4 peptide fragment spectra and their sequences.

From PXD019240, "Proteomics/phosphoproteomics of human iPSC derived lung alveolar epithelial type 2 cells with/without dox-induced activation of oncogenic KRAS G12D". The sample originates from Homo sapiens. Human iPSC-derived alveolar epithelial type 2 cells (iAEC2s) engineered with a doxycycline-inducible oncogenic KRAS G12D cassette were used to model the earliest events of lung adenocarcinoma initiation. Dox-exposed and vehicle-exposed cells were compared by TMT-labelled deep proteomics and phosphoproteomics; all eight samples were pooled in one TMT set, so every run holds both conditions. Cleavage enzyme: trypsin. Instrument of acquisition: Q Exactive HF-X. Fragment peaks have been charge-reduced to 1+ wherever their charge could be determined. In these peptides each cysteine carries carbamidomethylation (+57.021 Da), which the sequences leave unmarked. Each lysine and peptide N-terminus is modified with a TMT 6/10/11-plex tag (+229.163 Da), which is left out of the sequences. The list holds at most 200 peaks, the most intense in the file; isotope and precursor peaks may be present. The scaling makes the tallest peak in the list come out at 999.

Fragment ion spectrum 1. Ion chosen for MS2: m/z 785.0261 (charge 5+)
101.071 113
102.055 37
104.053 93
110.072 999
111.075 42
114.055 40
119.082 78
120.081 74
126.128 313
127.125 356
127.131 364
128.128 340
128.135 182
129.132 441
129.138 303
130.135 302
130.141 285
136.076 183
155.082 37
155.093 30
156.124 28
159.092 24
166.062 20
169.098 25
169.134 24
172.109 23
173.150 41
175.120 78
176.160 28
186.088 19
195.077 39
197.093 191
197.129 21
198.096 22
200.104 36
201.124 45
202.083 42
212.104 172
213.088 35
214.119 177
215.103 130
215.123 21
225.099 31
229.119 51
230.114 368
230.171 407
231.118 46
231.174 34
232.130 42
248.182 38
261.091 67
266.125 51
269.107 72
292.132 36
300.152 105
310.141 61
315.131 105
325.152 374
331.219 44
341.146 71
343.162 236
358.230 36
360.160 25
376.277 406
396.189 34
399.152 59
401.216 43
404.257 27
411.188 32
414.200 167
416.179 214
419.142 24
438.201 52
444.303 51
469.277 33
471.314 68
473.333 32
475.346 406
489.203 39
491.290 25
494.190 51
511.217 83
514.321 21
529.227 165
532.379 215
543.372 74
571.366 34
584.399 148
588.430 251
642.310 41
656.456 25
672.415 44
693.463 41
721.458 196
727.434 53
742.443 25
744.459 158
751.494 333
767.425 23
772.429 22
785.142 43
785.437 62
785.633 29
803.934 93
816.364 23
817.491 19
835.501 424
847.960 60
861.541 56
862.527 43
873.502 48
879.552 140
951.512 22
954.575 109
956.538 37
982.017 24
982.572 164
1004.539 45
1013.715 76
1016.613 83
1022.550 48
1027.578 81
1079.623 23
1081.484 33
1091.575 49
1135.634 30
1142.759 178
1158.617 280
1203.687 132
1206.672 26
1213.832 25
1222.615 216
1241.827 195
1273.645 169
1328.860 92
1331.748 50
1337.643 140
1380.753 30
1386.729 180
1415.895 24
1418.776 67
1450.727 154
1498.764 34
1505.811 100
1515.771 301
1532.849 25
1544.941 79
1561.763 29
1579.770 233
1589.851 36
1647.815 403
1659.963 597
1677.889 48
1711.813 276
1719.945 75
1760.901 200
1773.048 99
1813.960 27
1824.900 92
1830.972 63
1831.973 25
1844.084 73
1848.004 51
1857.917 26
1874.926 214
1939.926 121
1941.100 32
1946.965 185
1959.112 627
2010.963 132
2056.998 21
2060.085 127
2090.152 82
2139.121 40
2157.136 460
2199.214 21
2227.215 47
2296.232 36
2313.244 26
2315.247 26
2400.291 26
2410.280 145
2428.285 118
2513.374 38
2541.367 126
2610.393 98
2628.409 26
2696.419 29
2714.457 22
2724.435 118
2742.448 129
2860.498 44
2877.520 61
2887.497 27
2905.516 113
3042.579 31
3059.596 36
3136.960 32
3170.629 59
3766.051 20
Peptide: TLVIKEVSSEDIADMHSNLSNYHQYIVK (confidence 99%)
Backbone bonds with an ion: 26 of 27 | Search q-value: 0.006 | Protein match: Phosphatidylinositol 5-phosphate 4-kinase type-2 gamma (PIP4K2C, Q8TBX8) | Position in protein: 148-175 | Observed mass: 3920.094 Da
Assigned peaks: 376.277 = y1; 475.346 = y2; 588.430 = y3; 751.494 = y4; 879.552 = y5; 1016.613 = y6; 1380.753 = y9; 847.960 = y12++; 982.017 = y14++; 331.219 = b1; 444.303 = b2; 543.372 = b3; 656.456 = b4; 1013.715 = b5; 1142.759 = b6; 1241.827 = b7; 1328.860 = b8; 1415.895 = b9; 1544.941 = b10; 1659.963 = b11; 1773.048 = b12; 1844.084 = b13; 1959.112 = b14; 2090.152 = b15; 2227.215 = b16; 2428.285 = b18; 2541.367 = b19; 2628.409 = b20; 2742.448 = b21; 2905.516 = b22; 3042.579 = b23; 3170.629 = b24; 862.527 = y5-NH3; 1677.889 = y12-NH3; 1813.960 = y13-H2O; 1941.100 = b14-H2O; 2296.232 = b17-H2O; 2410.280 = b18-H2O; 2610.393 = b20-H2O; 2724.435 = b21-H2O; 2887.497 = b22-H2O; 1213.832 = a7; 2199.214 = a16; 2400.291 = a18; 2513.374 = a19; 2714.457 = a21; 2877.520 = a22; 419.142 = internal-SSED; 101.071 = Q immonium; 102.055 = E immonium; 104.053 = M immonium; 110.072 = H immonium; 136.076 = Y immonium; 230.171 = intact tag; 126.128 = reporter; 127.125 = reporter; 127.131 = reporter; 128.128 = reporter; 128.135 = reporter; 129.132 = reporter; 129.138 = reporter; 130.135 = reporter; 130.141 = reporter; 111.075 = H immonium isotope; 231.174 = intact tag isotope

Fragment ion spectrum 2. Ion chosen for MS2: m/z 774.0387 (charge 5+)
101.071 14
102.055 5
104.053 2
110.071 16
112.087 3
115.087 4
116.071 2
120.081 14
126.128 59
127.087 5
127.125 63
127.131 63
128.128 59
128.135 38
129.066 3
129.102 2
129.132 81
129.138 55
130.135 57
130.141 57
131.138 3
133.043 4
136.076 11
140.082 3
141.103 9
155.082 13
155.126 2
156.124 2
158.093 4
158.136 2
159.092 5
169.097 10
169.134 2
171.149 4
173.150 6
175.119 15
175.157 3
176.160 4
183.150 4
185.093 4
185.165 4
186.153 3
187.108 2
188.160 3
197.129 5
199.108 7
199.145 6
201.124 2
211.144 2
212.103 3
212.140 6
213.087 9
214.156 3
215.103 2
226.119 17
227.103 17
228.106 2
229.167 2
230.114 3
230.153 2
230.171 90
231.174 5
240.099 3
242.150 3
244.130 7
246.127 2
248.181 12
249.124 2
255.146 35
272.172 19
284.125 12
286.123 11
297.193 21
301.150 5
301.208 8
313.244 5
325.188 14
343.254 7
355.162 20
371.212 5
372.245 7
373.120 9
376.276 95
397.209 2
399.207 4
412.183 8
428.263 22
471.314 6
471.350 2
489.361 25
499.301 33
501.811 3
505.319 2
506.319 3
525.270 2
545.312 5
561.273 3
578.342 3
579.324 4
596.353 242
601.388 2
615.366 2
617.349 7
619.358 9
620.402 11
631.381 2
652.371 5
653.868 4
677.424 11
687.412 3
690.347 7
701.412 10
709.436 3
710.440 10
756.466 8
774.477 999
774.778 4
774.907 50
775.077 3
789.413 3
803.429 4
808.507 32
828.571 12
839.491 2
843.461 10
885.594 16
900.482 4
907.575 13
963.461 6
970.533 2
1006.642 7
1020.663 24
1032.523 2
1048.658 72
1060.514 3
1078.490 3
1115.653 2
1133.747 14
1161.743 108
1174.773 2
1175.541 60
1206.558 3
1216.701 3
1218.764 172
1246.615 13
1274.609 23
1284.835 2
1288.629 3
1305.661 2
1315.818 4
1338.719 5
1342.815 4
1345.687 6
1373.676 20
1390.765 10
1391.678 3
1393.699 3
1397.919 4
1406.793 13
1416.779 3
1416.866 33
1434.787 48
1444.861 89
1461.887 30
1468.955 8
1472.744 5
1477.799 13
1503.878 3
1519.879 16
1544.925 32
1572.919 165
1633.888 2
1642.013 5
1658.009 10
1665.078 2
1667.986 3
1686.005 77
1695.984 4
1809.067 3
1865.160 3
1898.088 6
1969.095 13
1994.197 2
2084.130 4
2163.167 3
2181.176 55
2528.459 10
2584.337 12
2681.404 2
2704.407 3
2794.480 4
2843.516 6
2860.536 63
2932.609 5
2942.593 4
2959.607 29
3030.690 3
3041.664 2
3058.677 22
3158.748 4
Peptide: AAVKGYLGPEQLPDCLKGCDVVVIPAGVPR (confidence 99%)
Backbone bonds with an ion: 26 of 29 | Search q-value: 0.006 | Protein match: Malate dehydrogenase, mitochondrial (MDH2, P40926) | Position in protein: 75-104 | Observed mass: 3865.157 Da
Assigned peaks: 175.119 = y1; 272.172 = y2; 428.263 = y4; 499.301 = y5; 596.353 = y6; 709.436 = y7; 808.507 = y8; 907.575 = y9; 1006.642 = y10; 1338.719 = y13; 1695.984 = y14; 1809.067 = y15; 1969.095 = y16; 2084.130 = y17; 2181.176 = y18; 301.208 = b1; 372.245 = b2; 471.314 = b3; 828.571 = b4; 885.594 = b5; 1048.658 = b6; 1161.743 = b7; 1218.764 = b8; 1315.818 = b9; 1444.861 = b10; 1572.919 = b11; 1686.005 = b12; 1898.088 = b14; 2528.459 = b17; 2860.536 = b20; 2959.607 = b21; 3058.677 = b22; 158.093 = y1-NH3; 255.146 = y2-NH3; 579.324 = y6-NH3; 839.491 = y14-H2O++; 2163.167 = y18-H2O; 1667.986 = b12-H2O; 2843.516 = b20-NH3; 2942.593 = b21-NH3; 3041.664 = b22-NH3; 1020.663 = a6; 1133.747 = a7; 1416.866 = a10; 1544.925 = a11; 1658.009 = a12; 3030.690 = a22; 127.087 = internal-GP-CO; 129.066 = internal-AG; 141.103 = internal-PA-CO; 155.082 = internal-GP; 169.097 = internal-PA; 169.134 = internal-VP-CO; 171.149 = internal-VV-CO; 183.150 = internal-LP-CO; 185.093 = internal-PD-CO; 187.108 = internal-DV-CO; 197.129 = internal-VP; 199.108 = internal-PE-CO; 199.145 = internal-VV; 211.144 = internal-LP; 213.087 = internal-PD; 214.156 = internal-QL-CO; 215.103 = internal-DV; 226.119 = internal-PAG; 227.103 = internal-PE; 242.150 = internal-QL; 284.125 = internal-GPE; 325.188 = internal-PAGV; 355.162 = internal-PEQ; 373.120 = internal-PDC; 397.209 = internal-LGPE; 412.183 = internal-GPEQ; 471.350 = internal-LK; 631.381 = internal-CLK; 677.424 = internal-VKGY; 690.347 = internal-KGCD; 843.461 = internal-PDCLK; 900.482 = internal-PDCLKG; 101.071 = Q immonium; 102.055 = E immonium; 112.087 = R-NH3 immonium; 133.043 = C(cam) immonium; 136.076 = Y immonium; 230.171 = intact tag; 126.128 = reporter; 127.125 = reporter; 127.131 = reporter; 128.128 = reporter; 128.135 = reporter; 129.132 = reporter; 129.138 = reporter; 130.135 = reporter; 130.141 = reporter; 131.138 = reporter; 228.106 = internal-PE isotope; 231.174 = intact tag isotope

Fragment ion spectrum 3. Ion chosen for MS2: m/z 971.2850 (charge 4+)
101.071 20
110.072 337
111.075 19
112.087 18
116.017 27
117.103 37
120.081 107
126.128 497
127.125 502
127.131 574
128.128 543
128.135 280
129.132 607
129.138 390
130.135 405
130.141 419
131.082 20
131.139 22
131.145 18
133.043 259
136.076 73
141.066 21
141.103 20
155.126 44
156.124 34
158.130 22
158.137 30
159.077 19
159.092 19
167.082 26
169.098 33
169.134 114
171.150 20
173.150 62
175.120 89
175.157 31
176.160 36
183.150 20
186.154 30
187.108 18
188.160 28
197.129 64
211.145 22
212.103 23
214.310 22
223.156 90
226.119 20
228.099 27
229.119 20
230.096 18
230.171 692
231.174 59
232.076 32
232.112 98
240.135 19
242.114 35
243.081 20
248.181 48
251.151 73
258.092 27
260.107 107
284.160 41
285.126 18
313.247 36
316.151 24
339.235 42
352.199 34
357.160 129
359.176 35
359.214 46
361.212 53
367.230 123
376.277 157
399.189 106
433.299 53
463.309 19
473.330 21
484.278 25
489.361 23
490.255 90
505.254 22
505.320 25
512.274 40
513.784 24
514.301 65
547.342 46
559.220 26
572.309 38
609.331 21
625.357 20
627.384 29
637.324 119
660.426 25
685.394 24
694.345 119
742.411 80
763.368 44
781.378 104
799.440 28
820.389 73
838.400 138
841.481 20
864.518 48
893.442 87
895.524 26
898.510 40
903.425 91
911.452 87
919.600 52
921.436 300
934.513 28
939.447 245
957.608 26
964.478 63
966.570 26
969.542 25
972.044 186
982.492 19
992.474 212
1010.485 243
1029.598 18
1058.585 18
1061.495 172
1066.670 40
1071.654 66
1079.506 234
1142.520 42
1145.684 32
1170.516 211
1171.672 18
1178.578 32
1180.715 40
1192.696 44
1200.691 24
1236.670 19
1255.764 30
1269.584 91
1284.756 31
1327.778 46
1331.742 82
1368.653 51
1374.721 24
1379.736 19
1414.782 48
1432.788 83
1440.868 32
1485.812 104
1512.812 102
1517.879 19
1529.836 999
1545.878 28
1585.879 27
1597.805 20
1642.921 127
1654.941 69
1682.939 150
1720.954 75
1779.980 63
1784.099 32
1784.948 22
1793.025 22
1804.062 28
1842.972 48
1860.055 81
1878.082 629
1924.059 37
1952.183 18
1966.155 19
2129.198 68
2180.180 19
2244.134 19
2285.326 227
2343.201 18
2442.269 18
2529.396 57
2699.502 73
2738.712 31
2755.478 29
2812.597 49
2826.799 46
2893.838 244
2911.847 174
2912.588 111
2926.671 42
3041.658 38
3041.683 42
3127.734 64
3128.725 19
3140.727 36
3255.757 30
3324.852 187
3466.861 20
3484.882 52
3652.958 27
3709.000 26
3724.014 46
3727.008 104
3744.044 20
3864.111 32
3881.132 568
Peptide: HFIDVGAGVIDEDYRGNVGVVLFNFGKEK (confidence 90%)
Backbone bonds with an ion: 20 of 28 | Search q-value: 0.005 | Protein match: Deoxyuridine 5'-triphosphate nucleotidohydrolase, mitochondrial (DUT, P33316) | Position in protein: 180-208 | Observed mass: 3881.111 Da
Assigned peaks: 376.277 = y1; 505.320 = y2; 919.600 = y4; 1066.670 = y5; 1180.715 = y6; 1327.778 = y7; 1440.868 = y8; 1966.155 = y14; 2285.326 = y16; 2529.396 = y18; 3041.658 = y24; 3140.727 = y25; 3255.757 = y26; 367.230 = b1; 514.301 = b2; 627.384 = b3; 742.411 = b4; 841.481 = b5; 898.510 = b6; 969.542 = b7; 513.784 = b8++; 1597.805 = b13; 2244.134 = b19; 2343.201 = b20; 2442.269 = b21; 1512.812 = y24-NH3++; 339.235 = a1; 110.072 = H immonium; 112.087 = R-NH3 immonium; 120.081 = F immonium; 136.076 = Y immonium; 230.171 = intact tag; 126.128 = reporter; 127.125 = reporter; 127.131 = reporter; 128.128 = reporter; 128.135 = reporter; 129.132 = reporter; 129.138 = reporter; 130.135 = reporter; 130.141 = reporter; 131.139 = reporter; 131.145 = reporter; 111.075 = H immonium isotope; 231.174 = intact tag isotope

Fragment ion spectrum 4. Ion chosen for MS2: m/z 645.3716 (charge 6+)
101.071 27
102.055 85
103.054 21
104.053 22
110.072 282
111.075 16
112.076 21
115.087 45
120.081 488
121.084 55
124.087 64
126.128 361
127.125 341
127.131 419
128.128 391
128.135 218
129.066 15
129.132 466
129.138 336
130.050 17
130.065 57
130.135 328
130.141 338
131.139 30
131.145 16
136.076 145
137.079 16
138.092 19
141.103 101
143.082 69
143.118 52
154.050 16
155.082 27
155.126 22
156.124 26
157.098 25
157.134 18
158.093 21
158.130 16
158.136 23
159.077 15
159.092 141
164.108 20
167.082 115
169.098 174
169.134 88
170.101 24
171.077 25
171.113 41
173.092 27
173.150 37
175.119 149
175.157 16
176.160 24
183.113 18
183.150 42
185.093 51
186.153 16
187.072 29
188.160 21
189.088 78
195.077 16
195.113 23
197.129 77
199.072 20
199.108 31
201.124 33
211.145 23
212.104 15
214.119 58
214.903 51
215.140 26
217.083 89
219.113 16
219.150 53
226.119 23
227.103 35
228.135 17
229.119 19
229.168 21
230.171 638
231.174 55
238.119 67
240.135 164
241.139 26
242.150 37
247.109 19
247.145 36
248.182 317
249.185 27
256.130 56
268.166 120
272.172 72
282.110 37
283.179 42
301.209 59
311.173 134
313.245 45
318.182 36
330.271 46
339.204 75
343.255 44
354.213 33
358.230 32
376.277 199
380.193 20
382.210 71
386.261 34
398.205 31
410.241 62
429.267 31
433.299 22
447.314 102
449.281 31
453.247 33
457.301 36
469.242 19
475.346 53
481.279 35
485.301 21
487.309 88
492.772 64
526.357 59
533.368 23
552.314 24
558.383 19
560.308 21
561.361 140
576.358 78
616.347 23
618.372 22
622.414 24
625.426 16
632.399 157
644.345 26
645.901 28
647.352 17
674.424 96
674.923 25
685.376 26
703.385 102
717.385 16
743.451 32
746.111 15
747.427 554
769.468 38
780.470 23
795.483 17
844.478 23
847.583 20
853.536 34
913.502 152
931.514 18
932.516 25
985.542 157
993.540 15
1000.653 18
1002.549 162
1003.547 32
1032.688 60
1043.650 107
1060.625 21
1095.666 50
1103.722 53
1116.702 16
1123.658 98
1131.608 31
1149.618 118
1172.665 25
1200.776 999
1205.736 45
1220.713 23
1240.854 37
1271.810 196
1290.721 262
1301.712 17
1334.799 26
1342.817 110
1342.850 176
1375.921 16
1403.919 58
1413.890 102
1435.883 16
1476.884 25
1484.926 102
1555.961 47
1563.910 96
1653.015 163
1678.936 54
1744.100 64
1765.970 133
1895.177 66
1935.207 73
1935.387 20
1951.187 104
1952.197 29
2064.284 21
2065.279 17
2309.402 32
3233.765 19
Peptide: AFLADPSAFVAAAPVAAATTAAPAAAAAPAKVEAK (confidence 99%)
Backbone bonds with an ion: 20 of 34 | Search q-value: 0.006 | Protein match: Large ribosomal subunit protein uL10 (RPLP0, P05388) | Position in protein: 267-301 | Observed mass: 3866.186 Da
Assigned peaks: 376.277 = y1; 447.314 = y2; 576.358 = y3; 1032.688 = y5; 1103.722 = y6; 1200.776 = y7; 1271.810 = y8; 1342.850 = y9; 1413.890 = y10; 1484.926 = y11; 1555.961 = y12; 1653.015 = y13; 301.209 = b1; 561.361 = b3; 632.399 = b4; 747.427 = b5; 844.478 = b6; 931.514 = b7; 1002.549 = b8; 1149.618 = b9; 913.502 = b7-H2O; 1131.608 = b9-H2O; 1301.712 = b11-H2O; 533.368 = a3; 214.119 = internal-AAA; 238.119 = internal-PSA-H2O; 240.135 = internal-AAP; 242.150 = internal-VAA; 256.130 = internal-PSA; 268.166 = internal-APV; 311.173 = internal-AAAP; 318.182 = internal-AFV; 339.204 = internal-AAPV; 382.210 = internal-PAAAA; 410.241 = internal-PVAAA; 453.247 = internal-PAAAAA; 526.357 = internal-PAK; 625.426 = internal-PAKV; 102.055 = E immonium; 120.081 = F immonium; 230.171 = intact tag; 126.128 = reporter; 127.125 = reporter; 127.131 = reporter; 128.128 = reporter; 128.135 = reporter; 129.132 = reporter; 129.138 = reporter; 130.135 = reporter; 130.141 = reporter; 131.139 = reporter; 131.145 = reporter; 121.084 = F immonium isotope; 231.174 = intact tag isotope; 241.139 = internal-AAP isotope; 1003.547 = b8 isotope